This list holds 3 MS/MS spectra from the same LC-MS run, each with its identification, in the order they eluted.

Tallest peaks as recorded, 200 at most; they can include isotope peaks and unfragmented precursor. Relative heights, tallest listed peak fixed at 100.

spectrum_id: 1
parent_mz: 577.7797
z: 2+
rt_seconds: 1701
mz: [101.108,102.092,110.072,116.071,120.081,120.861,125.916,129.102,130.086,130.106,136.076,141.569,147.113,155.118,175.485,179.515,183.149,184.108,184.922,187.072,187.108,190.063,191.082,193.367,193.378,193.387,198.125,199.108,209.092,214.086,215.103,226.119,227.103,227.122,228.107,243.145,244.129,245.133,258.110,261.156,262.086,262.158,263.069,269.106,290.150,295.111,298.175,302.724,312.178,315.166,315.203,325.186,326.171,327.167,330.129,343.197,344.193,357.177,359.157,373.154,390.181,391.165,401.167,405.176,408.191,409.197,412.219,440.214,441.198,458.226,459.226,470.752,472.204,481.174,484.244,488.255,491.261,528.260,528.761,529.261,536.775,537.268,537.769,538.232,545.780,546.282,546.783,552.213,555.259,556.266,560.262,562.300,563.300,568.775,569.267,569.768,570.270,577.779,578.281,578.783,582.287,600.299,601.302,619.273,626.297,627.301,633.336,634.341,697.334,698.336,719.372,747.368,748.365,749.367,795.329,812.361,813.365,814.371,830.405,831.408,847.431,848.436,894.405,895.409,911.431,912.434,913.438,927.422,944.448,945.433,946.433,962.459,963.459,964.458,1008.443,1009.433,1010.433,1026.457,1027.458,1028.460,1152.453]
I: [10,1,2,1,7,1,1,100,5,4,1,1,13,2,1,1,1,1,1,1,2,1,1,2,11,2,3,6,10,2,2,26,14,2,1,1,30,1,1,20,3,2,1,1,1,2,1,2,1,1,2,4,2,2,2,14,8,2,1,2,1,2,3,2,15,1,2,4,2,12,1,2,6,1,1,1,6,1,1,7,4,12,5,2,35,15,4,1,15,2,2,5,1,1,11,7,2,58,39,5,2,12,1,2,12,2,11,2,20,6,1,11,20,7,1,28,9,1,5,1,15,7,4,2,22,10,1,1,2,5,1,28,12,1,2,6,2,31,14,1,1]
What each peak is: y1 +K = 147.11 | y2 +N = 261.16 | y3 +M(+15.99) = 408.19 | y4 +F = 555.26 | y5 +A = 626.30 | y6 +A = 697.33 | y7 +D = 812.36 | y8 +V = 911.43 | y9 +D = 1026.46 | b2 +KD = 244.13 | b3 +V = 343.20 | b4 +D = 458.23 | b5 +A = 529.26 | b6 +A = 600.30 | b7 +F = 747.37 | b8 +M(+15.99) = 894.41 | b9 +N = 1008.44 | y1-H2O = 129.10 | y1-NH3 = 130.09 | y2-H2O = 243.15 | y3-CH4SO = 344.19 | y3-H2O = 390.18 | y3-NH3 = 391.17 | y4-CH4SO = 491.26 | y4-NH3 = 538.23 | y5-CH4SO = 562.30 | y6-CH4SO = 633.34 | y7-CH4SO = 748.37 | y7-NH3 = 795.33 | y8-CH4SO = 847.43 | y9-CH4SO = 962.46 | y9-NH3 = 1009.43 | b2-H2O = 226.12 | b2-NH3 = 227.10 | b3-H2O = 325.19 | b3-NH3 = 326.17 | b4-H2O = 440.21 | b4-NH3 = 441.20 | b6-H2O = 582.29 | b8-CH4SO = 830.41 | b9-CH4SO = 944.45 | a1 = 101.11 | a3 = 315.20 | a7 = 719.37 | precursor-CH4SO++ = 545.78 | precursor-H2O++ = 568.78 | precursor-NH3++ = 569.27 | precursor++ = 577.78 | internal DA = 187.07 | internal DV-CO = 187.11 | internal DV = 215.10 | internal DAA = 258.11 | internal M(+15.99)N = 262.09 | internal AAF = 290.15 | internal FM(+15.99) = 295.11 | internal DVD = 330.13 | internal VDAA = 357.18 | internal DVDA = 401.17 | internal DAAF = 405.18 | immonium F = 120.08 | y1-H2O isotope = 130.11 | b2-H2O isotope = 227.12 | b2-NH3 isotope = 228.11 | b2 isotope = 245.13 | y2 isotope = 262.16 | y3 isotope = 409.20 | b4 isotope = 459.23 | precursor-CH4SO++ isotope = 546.28 | precursor-CH4SO++ 2nd isotope = 546.78 | y4 isotope = 556.27 | y5-CH4SO isotope = 563.30 | precursor-NH3++ isotope = 569.77 | precursor-NH3++ 2nd isotope = 570.27 | precursor++ isotope = 578.28 | precursor++ 2nd isotope = 578.78 | b6 isotope = 601.30 | y5 isotope = 627.30 | y6-CH4SO isotope = 634.34 | y6 isotope = 698.34 | y7-CH4SO isotope = 749.37 | y7 isotope = 813.37 | y7 2nd isotope = 814.37 | b8-CH4SO isotope = 831.41 | y8-CH4SO isotope = 848.44 | b8 isotope = 895.41 | y8 isotope = 912.43 | y8 2nd isotope = 913.44 | y9-CH4SO isotope = 963.46 | y9-CH4SO 2nd isotope = 964.46 | y9-NH3 isotope = 1010.43 | y9 isotope = 1027.46 | y9 2nd isotope = 1028.46
Candidates:
1) KDVDAAFM(+15.99)NK [very high]
Modified residues: oxidation on M8
Calculated monoisotopic mass: 1153.5438 Da
Explained intensity: 88%
Residues whose order the peaks leave open: none

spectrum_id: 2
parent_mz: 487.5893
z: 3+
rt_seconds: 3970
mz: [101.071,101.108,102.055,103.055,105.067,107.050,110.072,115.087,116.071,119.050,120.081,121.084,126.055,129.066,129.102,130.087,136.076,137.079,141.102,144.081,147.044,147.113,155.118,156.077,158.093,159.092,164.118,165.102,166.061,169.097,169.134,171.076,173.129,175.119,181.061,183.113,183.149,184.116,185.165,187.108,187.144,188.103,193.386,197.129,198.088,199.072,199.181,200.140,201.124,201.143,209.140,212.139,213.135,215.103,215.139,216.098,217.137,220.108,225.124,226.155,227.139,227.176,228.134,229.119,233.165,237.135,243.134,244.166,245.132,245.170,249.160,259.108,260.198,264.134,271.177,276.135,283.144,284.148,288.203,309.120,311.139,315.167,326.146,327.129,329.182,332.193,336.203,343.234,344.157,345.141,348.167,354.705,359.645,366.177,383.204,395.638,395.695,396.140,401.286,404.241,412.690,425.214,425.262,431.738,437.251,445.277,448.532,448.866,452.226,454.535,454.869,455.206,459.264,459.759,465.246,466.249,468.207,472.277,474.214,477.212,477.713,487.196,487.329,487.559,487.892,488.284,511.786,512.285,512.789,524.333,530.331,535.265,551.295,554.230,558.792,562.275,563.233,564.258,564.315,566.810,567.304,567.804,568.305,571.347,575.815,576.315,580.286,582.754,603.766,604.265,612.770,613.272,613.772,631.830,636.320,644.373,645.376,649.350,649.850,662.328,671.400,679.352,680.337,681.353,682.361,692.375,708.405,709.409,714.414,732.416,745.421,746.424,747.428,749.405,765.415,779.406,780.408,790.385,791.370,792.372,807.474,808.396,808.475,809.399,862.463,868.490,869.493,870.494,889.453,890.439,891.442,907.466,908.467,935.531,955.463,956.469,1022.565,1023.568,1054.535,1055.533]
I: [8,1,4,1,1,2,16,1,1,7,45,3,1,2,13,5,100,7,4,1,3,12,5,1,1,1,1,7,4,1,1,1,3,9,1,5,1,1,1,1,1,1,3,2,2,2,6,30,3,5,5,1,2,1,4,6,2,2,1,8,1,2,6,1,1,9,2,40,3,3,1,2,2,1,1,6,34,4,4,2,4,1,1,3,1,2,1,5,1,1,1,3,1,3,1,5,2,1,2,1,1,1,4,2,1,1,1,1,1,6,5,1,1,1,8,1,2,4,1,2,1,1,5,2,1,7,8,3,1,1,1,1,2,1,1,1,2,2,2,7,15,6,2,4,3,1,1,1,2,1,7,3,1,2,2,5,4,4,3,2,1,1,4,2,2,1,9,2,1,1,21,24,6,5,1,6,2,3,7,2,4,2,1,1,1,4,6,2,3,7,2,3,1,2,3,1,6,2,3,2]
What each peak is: y1 +K = 147.11 | y2 +P = 244.17 | y3 +V = 343.23 | y4 +E = 472.28 | y5 +V = 571.35 | y6 +H = 708.41 | y6++ = 354.71 | y7 +V = 807.47 | y7++ = 404.24 | y8 +Q = 935.53 | y9 +S = 1022.57 | y9++ = 511.79 | y10++ +Q = 575.82 | y11++ +F = 649.35 | b2 +YF = 311.14 | y1-H2O = 129.10 | y1-NH3 = 130.09 | y2-H2O = 226.16 | y2-NH3 = 227.14 | y8-H2O++ = 459.26 | y8-NH3++ = 459.76 | y10-H2O++ = 566.81 | y10-NH3++ = 567.30 | a2 = 283.14 | internal VP-CO = 169.13 | internal QS-CO = 188.10 | internal VP = 197.13 | internal QS-H2O = 198.09 | internal QV-CO = 200.14 | internal VE-CO = 201.12 | internal VH-CO = 209.14 | internal QS = 216.10 | internal QV = 228.13 | internal VE = 229.12 | internal VH = 237.14 | internal FQ = 276.14 | internal SQV = 315.17 | internal QSQ-H2O = 326.15 | internal VHV = 336.20 | internal QSQ = 344.16 | internal HVE-H2O = 348.17 | internal HVE = 366.18 | internal SQVH = 452.23 | internal VHVE = 465.25 | immonium Q = 101.07 | immonium K = 101.11 | immonium E = 102.06 | immonium H = 110.07 | immonium F = 120.08 | immonium Y = 136.08 | immonium F isotope = 121.08 | immonium Y isotope = 137.08 | internal QV-CO isotope = 201.14 | y2 isotope = 245.17 | a2 isotope = 284.15 | internal VHVE isotope = 466.25 | y9++ isotope = 512.29 | y9++ 2nd isotope = 512.79 | y10-NH3++ isotope = 567.80 | y10-NH3++ 2nd isotope = 568.31 | y10++ isotope = 576.32 | y11++ isotope = 649.85 | y6 isotope = 709.41 | y7 isotope = 808.48 | y9 isotope = 1023.57
Candidates:
1) YFQSQVHVEVPK [very high]
Modified residues: none
Calculated monoisotopic mass: 1459.7460 Da
Explained intensity: 58%
Taxon: Homo sapiens
Residues whose order the peaks leave open: none

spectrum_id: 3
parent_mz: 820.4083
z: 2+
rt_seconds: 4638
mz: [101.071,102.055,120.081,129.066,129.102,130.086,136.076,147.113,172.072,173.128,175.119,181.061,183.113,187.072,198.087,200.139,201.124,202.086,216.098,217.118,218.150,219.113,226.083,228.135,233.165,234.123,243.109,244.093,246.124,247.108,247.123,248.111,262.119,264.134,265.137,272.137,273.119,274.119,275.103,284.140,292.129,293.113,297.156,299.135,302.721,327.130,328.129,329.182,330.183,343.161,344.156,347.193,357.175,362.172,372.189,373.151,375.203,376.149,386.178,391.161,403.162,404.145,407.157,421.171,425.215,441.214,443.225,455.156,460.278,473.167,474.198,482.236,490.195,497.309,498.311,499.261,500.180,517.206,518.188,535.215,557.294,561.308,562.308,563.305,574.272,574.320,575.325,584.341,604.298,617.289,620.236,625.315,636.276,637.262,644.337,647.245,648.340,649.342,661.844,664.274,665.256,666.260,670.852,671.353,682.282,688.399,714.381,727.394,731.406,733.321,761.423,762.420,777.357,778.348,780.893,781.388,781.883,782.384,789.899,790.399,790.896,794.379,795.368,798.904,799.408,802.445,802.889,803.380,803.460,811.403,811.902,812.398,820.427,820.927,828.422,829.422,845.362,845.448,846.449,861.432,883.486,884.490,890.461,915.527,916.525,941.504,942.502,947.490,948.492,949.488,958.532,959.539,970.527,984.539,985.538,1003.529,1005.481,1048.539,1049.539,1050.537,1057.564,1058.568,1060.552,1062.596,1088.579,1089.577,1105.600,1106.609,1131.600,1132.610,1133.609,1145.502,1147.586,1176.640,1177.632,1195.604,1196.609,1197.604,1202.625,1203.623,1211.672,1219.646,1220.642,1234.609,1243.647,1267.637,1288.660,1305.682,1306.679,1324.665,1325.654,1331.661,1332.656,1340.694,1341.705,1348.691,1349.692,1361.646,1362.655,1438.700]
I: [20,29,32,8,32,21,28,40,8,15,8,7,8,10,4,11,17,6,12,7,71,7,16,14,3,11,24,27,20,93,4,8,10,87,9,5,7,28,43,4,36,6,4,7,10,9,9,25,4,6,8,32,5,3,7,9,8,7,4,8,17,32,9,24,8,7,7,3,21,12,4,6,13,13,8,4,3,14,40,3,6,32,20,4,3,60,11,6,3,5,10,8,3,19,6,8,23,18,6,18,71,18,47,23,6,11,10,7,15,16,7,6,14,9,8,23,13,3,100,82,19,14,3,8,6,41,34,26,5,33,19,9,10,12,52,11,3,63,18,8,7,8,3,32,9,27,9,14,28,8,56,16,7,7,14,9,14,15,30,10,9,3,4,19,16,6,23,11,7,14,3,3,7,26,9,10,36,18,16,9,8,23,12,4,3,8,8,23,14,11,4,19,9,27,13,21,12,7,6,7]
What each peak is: y1 +K = 147.11 | y2 +A = 218.15 | y3 +E = 347.19 | y4 +L = 460.28 | y5 +N = 574.32 | y6 +R(+0.98) = 731.41 | y7 +N = 845.45 | y8 +I = 958.53 | y9 +F = 1105.60 | y10 +N = 1219.65 | y11 +E = 1348.69 | b2 +QY = 292.13 | b3 +E = 421.17 | b4 +N = 535.22 | b5 +F = 682.28 | b6 +I = 795.37 | y1-H2O = 129.10 | y1-NH3 = 130.09 | y2-H2O = 200.14 | y2-NH3 = 201.12 | y3-H2O = 329.18 | y5-NH3 = 557.29 | y6-NH3 = 714.38 | y7-NH3 = 828.42 | y8-NH3 = 941.50 | y9-NH3 = 1088.58 | y10-NH3 = 1202.63 | y11-NH3 = 1331.66 | b2-H2O = 274.12 | b2-NH3 = 275.10 | b3-H2O = 403.16 | b3-NH3 = 404.15 | b4-H2O = 517.21 | b4-NH3 = 518.19 | b5-H2O = 664.27 | b5-NH3 = 665.26 | b6-H2O = 777.36 | b6-NH3 = 778.35 | a1 = 101.07 | a2 = 264.13 | precursor-H2O++ = 811.40 | internal EN-CO = 216.10 | internal EN-H2O = 226.08 | internal IN = 228.14 | internal NF-CO = 234.12 | internal EN = 244.09 | internal NF = 262.12 | internal NR(+0.98) = 272.14 | internal YE = 293.11 | internal NLE = 357.18 | internal ENF-H2O = 373.15 | internal NFI = 375.20 | internal NR(+0.98)N = 386.18 | internal ENF = 391.16 | internal YEN = 407.16 | internal INR(+0.98)N = 499.26 | immonium E = 102.06 | immonium F = 120.08 | immonium Y = 136.08 | a2 isotope = 265.14 | y3-H2O isotope = 330.18 | y5 isotope = 575.33 | b5-NH3 isotope = 666.26 | precursor-H2O++ isotope = 811.90 | precursor-H2O++ 2nd isotope = 812.40 | y7-NH3 isotope = 829.42 | y7 isotope = 846.45 | y8-NH3 isotope = 942.50 | y8 isotope = 959.54 | y9-NH3 isotope = 1089.58 | y9 isotope = 1106.61 | y10-NH3 isotope = 1203.62 | y10 isotope = 1220.64 | y11-NH3 isotope = 1332.66 | y11 isotope = 1349.69
Candidates:
1) QYENFINR(+0.98)NLEAK [high]
Modified residues: citrullination on R8
Calculated monoisotopic mass: 1638.8002 Da
Explained intensity: 49%
Taxon: Homo sapiens
Residues whose order the peaks leave open: Q1-Y2
Likely co-fragmented peptide: VTNGAFTGEISPGM(+15.99)IK, 2+, precursor 819.42. Ions: b4 = 372.19 | b5 = 443.23 | y5 = 561.31 | y6 = 648.34 | y7 = 761.42 | y8 = 890.46 | y9 = 947.49 | y10 = 1048.54 | y11 = 1195.60

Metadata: Species: Homo sapiens. Conditions of this sample: material: saliva; clinical group: healthy; fraction: 4. Protein cleavage by trypsin. Fragmentation = HCD.